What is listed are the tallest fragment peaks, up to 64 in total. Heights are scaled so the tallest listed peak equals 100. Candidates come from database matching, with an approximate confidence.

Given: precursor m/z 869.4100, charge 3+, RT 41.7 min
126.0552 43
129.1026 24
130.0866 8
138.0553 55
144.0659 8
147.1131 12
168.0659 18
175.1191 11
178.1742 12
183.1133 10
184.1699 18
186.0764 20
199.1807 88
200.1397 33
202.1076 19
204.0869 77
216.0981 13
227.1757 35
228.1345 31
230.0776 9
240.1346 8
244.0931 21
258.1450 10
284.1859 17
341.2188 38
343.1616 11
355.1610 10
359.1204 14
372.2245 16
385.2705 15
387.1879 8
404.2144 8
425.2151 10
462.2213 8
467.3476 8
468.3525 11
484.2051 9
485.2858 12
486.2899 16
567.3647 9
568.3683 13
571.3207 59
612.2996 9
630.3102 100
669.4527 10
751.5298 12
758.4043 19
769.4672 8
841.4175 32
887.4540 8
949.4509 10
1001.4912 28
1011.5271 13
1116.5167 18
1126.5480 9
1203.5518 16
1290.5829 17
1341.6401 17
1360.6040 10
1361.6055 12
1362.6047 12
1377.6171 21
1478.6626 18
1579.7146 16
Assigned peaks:
ion	m/z
y1	147.1131
y3	404.2144
y5	630.3102
y6	758.4043
y7	887.4540
y8	1001.4912
y9	1116.5167
y10	1203.5518
y11	1290.5829
y12	1377.6171
y13	1478.6626
y14	1579.7146
b2	227.1757
b3	341.2188
y1-H2O	129.1026
y1-NH3	130.0866
y2-H2O	258.1450
y3-NH3	387.1879
y5-H2O	612.2996
a2	199.1807
int(NLD)	343.1616
int(PEQ)	355.1610
int(DNE)	359.1204
int(PEQE)	484.2051
Top hit: IINLDNESQTTSSSN(deam)NEKPEQEK (confidence 0.95)
Mass error: +3.5 ppm
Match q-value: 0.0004
Protein: WD repeat-containing protein 48 (Wdr48, Q8BH57)
Position in protein: 604-626
Taxon: Mus musculus
Observed mass: 2605.208 Da
Order taken from the database: L4-Q9, P19-E20, Q21-E22

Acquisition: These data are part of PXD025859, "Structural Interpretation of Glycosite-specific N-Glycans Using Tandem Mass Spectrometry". Sample conditions: organism: Mus musculus; material: brain; treatment: hexosaminidase. Digestion of the proteins employed trypsin. These are HCD spectra acquired on Orbitrap Fusion Lumos.